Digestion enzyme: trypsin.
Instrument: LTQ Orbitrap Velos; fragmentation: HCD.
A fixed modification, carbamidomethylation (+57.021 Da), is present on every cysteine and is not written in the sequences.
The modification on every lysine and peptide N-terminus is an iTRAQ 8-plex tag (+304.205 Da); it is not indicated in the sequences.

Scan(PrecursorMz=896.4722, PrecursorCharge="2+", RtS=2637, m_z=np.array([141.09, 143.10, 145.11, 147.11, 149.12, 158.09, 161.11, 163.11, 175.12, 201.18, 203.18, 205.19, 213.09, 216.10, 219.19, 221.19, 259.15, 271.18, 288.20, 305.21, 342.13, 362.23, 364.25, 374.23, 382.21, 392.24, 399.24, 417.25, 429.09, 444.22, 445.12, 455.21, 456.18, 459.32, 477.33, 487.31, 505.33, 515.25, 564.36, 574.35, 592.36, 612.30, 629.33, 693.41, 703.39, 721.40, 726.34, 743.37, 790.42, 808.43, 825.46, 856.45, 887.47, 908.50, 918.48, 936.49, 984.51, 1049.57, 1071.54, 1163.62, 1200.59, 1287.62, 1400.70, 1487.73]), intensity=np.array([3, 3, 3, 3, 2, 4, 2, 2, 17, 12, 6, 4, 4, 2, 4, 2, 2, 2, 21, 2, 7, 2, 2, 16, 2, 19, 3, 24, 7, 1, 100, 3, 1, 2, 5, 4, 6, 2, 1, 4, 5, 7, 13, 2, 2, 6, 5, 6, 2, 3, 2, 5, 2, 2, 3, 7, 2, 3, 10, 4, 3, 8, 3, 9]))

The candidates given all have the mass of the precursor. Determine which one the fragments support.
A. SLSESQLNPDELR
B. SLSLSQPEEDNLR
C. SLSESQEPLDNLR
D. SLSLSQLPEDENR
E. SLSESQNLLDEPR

Result: A, SLSESQLNPDELR. Compare the matched b and y ions: 19 for A, 8 for B, 14 for C, 7 for D and 15 for E.

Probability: 0.99
Explained peaks: 417.25 -> y3, 288.20 -> y2, 392.24 -> b1, 175.12 -> y1, 629.33 -> y5, 1071.54 -> y9, 1487.73 -> b11-17, 1287.62 -> y11, 342.13 -> int PDE, 936.49 -> b6, 612.30 -> y5-17, 743.37 -> y6, 721.40 -> b4, 505.33 -> b2, 726.34 -> y6-17, 856.45 -> y7, 592.36 -> b3, 477.33 -> a2, 1163.62 -> b8, 487.31 -> b2-18, 158.09 -> y1-17, 574.35 -> b3-18, 213.09 -> int PD, 1049.57 -> b7, 1200.59 -> y10, 918.48 -> b6-18, 455.21 -> int PDEL, 808.43 -> b5, 1400.70 -> y12, 399.24 -> y3-18, 984.51 -> y8, 364.25 -> a1, 271.18 -> y2-17, 703.39 -> b4-18, 887.47 -> precursor-18(2+), 790.42 -> b5-18, 693.41 -> a4, 908.50 -> a6, 515.25 -> y4-17, 216.10 -> int SQ, 305.21 -> whole tag, 564.36 -> a3, 456.18 -> int NPDE